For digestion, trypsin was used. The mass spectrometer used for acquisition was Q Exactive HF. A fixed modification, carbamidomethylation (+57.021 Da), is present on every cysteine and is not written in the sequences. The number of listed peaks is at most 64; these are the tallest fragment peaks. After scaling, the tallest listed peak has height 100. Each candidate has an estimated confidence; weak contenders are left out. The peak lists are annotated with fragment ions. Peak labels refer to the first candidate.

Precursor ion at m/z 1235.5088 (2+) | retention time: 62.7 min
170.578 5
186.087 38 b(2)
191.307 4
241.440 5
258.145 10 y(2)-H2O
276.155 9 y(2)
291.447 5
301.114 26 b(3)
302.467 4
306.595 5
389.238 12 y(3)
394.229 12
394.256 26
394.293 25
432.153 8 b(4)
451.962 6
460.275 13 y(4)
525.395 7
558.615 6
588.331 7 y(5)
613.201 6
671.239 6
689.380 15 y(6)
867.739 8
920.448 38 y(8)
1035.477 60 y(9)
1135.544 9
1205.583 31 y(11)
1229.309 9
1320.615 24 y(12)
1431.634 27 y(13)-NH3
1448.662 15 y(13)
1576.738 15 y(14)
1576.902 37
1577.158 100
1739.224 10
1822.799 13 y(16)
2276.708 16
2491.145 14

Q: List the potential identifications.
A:
#1 NADMSEDMQQDAVDCATQALEK, 0.99